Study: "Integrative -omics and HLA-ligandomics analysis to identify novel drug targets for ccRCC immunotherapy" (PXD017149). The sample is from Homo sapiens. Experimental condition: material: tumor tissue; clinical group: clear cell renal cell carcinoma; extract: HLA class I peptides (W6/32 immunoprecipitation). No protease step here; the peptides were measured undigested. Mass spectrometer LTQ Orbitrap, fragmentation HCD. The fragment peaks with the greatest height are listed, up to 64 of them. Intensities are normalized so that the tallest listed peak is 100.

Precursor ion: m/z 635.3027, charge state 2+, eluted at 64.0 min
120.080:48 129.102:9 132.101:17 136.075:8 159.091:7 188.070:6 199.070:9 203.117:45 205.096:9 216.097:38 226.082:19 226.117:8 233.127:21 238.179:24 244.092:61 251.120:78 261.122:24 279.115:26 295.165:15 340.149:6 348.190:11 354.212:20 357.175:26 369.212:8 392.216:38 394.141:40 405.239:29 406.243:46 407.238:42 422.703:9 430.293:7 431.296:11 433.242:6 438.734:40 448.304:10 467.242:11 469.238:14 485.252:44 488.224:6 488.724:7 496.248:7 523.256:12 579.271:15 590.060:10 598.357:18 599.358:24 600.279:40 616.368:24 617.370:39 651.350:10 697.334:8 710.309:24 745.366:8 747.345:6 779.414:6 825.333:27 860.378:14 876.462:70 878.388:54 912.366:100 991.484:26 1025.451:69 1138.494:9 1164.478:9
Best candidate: FMDPQKMPYL (99%)
Mods: none | Mass error: -2.0 ppm | Explained intensity: 41% | Backbone bonds with an ion: 8 of 9 | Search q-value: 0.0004 | Source protein: Alpha-ketoglutarate-dependent dioxygenase FTO (FTO, Q9C0B1) | Residues: 206-215 | Precursor neutral mass: 1268.591 Da | Order taken from the database: F1-M2
Peak assignments: 120.080 [imm(F)]; 132.101 [y1]; 136.075 [imm(Y)]; 251.120 [a2]; 279.115 [b2]; 295.165 [y2]; 354.212 [int(PQK)]; 392.216 [y3]; 394.141 [b3]; 438.734 [y7^2]; 469.238 [int(DPQK)]; 485.252 [int(PQKM)]; 488.224 [b8^2]; 488.724 [b8^2 13C]; 496.248 [y8^2]; 523.256 [y4]; 651.350 [y5]; 745.366 [int(PQKMPY)]; 747.345 [b6]; 779.414 [y6]; 860.378 [b7-H2O]; 876.462 [y7]; 878.388 [b7]; 991.484 [y8]; 1138.494 [b9]
Likely interfering peptide: NELSDMSRMW, 2+, precursor 634.77. Ions: 205.096 [y1]; 244.092 [b2]; 357.175 [b3]; 579.271 [y4]; 710.309 [y5]; 825.333 [y6]; 912.366 [y7]; 1025.451 [y8]